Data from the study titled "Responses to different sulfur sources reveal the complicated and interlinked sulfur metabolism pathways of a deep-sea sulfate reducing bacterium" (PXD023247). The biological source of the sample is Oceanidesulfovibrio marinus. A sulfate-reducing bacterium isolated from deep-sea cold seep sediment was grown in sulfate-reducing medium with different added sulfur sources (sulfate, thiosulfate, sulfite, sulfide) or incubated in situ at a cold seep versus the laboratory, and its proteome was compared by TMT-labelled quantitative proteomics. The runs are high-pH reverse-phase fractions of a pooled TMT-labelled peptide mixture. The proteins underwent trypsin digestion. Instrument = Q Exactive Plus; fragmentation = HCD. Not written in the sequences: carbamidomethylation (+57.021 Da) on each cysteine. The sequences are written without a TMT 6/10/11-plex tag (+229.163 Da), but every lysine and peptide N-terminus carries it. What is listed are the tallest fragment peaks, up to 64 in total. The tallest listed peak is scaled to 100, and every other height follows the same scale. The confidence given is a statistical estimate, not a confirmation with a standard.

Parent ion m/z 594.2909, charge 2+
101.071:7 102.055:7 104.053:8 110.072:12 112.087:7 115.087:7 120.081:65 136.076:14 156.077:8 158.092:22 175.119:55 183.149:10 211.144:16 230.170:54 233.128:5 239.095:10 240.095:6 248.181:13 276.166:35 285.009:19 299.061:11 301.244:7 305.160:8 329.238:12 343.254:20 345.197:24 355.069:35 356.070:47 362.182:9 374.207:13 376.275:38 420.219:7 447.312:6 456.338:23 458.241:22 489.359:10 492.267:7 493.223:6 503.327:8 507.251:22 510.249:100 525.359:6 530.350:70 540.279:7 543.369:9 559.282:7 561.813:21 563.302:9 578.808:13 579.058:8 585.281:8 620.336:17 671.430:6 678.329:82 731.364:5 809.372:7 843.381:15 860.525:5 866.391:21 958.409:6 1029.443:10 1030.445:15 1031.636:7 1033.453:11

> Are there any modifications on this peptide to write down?
No, none to report.

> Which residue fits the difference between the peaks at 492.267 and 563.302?
The gap amounts to 71.035; the matching residue is alanine (A) at residue mass 71.037.

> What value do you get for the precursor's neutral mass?
M = (m/z − 1.00728) × 2 = 1186.567 Da.

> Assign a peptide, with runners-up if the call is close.
DFADMGFR (confident, 99%)

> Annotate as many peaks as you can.
104.053 = immonium M | 112.087 = immonium R-NH3 | 120.081 = immonium F | 158.092 = y1-NH3 | 175.119 = y1 | 230.170 = intact tag | 305.160 = y2-NH3 | 345.197 = b1 | 362.182 = y3-NH3 | 492.267 = b2 | 493.223 = y4-NH3 | 510.249 = y4 | 563.302 = b3 | 585.281 = p-H2O++ | 678.329 = b4 | 809.372 = b5 | 843.381 = y7 | 866.391 = b6

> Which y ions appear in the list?
y1, y4 and y7.

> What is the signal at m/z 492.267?
m/z 492.267 is identified as b2, representing the first 2 residues (DF), charge 1+.